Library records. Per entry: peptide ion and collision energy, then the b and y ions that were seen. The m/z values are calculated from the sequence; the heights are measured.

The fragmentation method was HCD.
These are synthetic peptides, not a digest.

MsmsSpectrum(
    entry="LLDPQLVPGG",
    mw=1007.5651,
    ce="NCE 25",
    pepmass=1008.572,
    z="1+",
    mzs=np.array([933.540, 876.519, 782.404, 779.466, 680.398, 667.377, 570.325, 567.314, 442.266, 439.255, 342.202, 329.182, 230.114, 227.175]),
    intensities=np.array([1, 1, 1, 100, 18, 4, 1, 6, 1, 1, 1, 1, 1, 1]),
    annotation=["b9", "b8", "y8", "b7", "b6", "y7", "y6", "b5", "y5", "b4", "b3", "y4", "y3", "b2"]
)

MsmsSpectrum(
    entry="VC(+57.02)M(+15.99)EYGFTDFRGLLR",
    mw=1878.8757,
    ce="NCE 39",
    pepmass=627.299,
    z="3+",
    mzs=np.array([1181.643, 1124.621, 977.553, 876.505, 810.896, 761.478, 737.378, 672.857, 614.410, 591.325, 562.814, 536.184, 489.280, 458.309, 438.756, 407.142, 401.287, 381.243, 307.708, 288.203, 260.106, 175.119]),
    intensities=np.array([1, 1, 1, 1, 4, 6, 29, 40, 1, 34, 6, 1, 5, 13, 4, 2, 1, 100, 1, 3, 14, 29]),
    annotation=["y10", "y9", "y8", "y7", "y13++", "y6", "y12++", "y11++", "y5", "y10++", "y9++", "b4", "y8++", "y4", "y7++", "b3", "y3", "y6++", "y5++", "y2", "b2", "y1"]
)

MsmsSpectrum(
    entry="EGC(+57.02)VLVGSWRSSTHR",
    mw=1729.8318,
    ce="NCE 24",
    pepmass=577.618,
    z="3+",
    mzs=np.array([772.891, 692.876, 643.342, 587.290, 586.800, 537.265, 508.755, 465.239, 446.170, 347.102, 175.119]),
    intensities=np.array([8, 42, 100, 44, 77, 83, 4, 5, 2, 7, 4]),
    annotation=["y13++", "y12++", "y11++", "y5", "y10++", "y9++", "y8++", "y7++", "b4", "b3", "y1"]
)

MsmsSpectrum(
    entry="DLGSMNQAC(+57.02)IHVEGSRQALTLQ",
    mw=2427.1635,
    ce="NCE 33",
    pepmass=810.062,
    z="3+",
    mzs=np.array([1338.712, 1201.654, 1102.585, 1100.534, 973.543, 962.987, 841.936, 806.417, 669.860, 373.172, 286.140, 260.160, 229.118, 147.076]),
    intensities=np.array([24, 21, 32, 17, 24, 22, 9, 9, 12, 19, 26, 22, 69, 100]),
    annotation=["y12", "y11", "y10", "y20++", "y9", "y17++", "y15++", "y14++", "y12++", "b4", "b3", "y2", "b2", "y1"]
)

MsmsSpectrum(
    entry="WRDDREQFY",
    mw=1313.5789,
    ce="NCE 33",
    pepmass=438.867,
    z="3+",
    mzs=np.array([858.385, 573.242, 567.260, 493.726, 458.215, 429.696, 429.193, 365.175, 343.188, 329.150, 182.081]),
    intensities=np.array([3, 10, 12, 100, 8, 40, 4, 14, 4, 5, 61]),
    annotation=["b6", "b4", "b8++", "b7++", "b3", "b6++", "y6++", "b5++", "b2", "y2", "y1"]
)

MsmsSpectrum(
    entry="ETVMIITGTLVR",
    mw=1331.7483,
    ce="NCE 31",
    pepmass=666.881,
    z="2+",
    mzs=np.array([1102.665, 1003.597, 872.556, 759.472, 687.375, 646.388, 602.360, 574.291, 545.341, 488.319, 461.206, 387.271, 330.166, 274.187, 231.098, 175.119]),
    intensities=np.array([11, 49, 59, 100, 1, 57, 2, 5, 29, 4, 13, 2, 24, 2, 8, 6]),
    annotation=["y10", "y9", "y8", "y7", "b6", "y6", "y11++", "b5", "y5", "y4", "b4", "y3", "b3", "y2", "b2", "y1"]
)

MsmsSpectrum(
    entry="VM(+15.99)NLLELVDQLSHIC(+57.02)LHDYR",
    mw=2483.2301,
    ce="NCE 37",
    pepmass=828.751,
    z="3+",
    mzs=np.array([1655.796, 1556.727, 1441.700, 1313.642, 1200.558, 1113.526, 1062.549, 1006.007, 976.467, 949.465, 884.944, 863.383, 828.402, 778.867, 721.354, 703.352, 657.325, 600.783, 590.268, 557.267, 474.238, 453.209, 361.154, 338.182, 247.111, 175.119]),
    intensities=np.array([4, 8, 4, 10, 29, 17, 2, 4, 21, 4, 7, 34, 4, 6, 4, 10, 3, 4, 13, 4, 13, 8, 38, 100, 36, 12]),
    annotation=["y13", "y12", "y11", "y10", "y9", "y8", "y17++", "y16++", "y7", "y15++", "y14++", "y6", "y13++", "y12++", "y11++", "y5", "y10++", "y9++", "y4", "y8++", "b4", "y3", "b3", "y2", "b2", "y1"]
)

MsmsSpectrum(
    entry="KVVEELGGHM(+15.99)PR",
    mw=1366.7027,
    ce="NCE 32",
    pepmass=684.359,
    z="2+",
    mzs=np.array([1239.615, 1140.547, 1041.478, 949.510, 912.436, 783.393, 755.430, 698.408, 670.309, 620.311, 613.287, 585.324, 570.777, 521.243, 456.282, 419.207, 392.200, 327.239, 272.172, 228.171, 175.119]),
    intensities=np.array([7, 80, 57, 7, 50, 49, 8, 24, 100, 18, 31, 10, 65, 10, 10, 17, 10, 29, 45, 27, 13]),
    annotation=["y11", "y10", "y9", "b9", "y8", "y7", "b7", "b6", "y6", "y11++", "y5", "b5", "y10++", "y9++", "b4", "y3", "y7++", "b3", "y2", "b2", "y1"]
)

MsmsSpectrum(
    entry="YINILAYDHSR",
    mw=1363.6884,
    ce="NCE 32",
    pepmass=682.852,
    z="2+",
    mzs=np.array([1201.632, 1088.548, 974.505, 966.493, 861.421, 748.337, 688.403, 677.300, 617.366, 601.320, 544.778, 514.237, 504.282, 487.756, 431.214, 399.210, 391.198, 374.672, 277.155, 262.151, 175.119]),
    intensities=np.array([2, 60, 23, 1, 100, 83, 1, 34, 2, 3, 8, 12, 14, 2, 5, 49, 83, 2, 36, 6, 7]),
    annotation=["y10", "y9", "y8", "b8", "y7", "y6", "b6", "y5", "b5", "y10++", "y9++", "y4", "b4", "y8++", "y7++", "y3", "b3", "y6++", "b2", "y2", "y1"]
)

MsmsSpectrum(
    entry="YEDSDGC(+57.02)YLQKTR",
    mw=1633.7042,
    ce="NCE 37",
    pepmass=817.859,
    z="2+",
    mzs=np.array([1342.606, 1227.579, 1140.547, 1025.520, 808.468, 645.404, 532.320, 513.263, 408.140, 404.262, 175.119]),
    intensities=np.array([59, 41, 37, 100, 67, 46, 32, 31, 31, 41, 61]),
    annotation=["y11", "y10", "y9", "y8", "y6", "y5", "y4", "y8++", "b3", "y3", "y1"]
)

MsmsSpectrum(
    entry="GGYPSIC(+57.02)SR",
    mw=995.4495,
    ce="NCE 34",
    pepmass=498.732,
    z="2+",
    mzs=np.array([882.414, 719.350, 622.298, 535.266, 441.711, 422.182, 360.179, 278.114, 268.136, 262.151, 175.119, 115.050]),
    intensities=np.array([1, 100, 71, 24, 1, 17, 66, 3, 1, 4, 5, 1]),
    annotation=["y7", "y6", "y5", "y4", "y7++", "y3", "y6++", "b3", "y4++", "y2", "y1", "b2"]
)

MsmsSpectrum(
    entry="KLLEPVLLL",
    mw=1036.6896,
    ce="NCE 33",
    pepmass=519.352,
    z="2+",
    mzs=np.array([906.602, 793.518, 683.434, 680.434, 581.366, 554.391, 484.313, 453.805, 397.263, 358.270, 355.270, 340.721, 291.186, 245.186, 242.186, 132.102]),
    intensities=np.array([18, 100, 1, 67, 9, 3, 21, 1, 1, 1, 6, 2, 3, 43, 2, 38]),
    annotation=["b8", "b7", "y6", "b6", "b5", "y5", "b4", "b8++", "b7++", "y3", "b3", "b6++", "b5++", "y2", "b2", "y1"]
)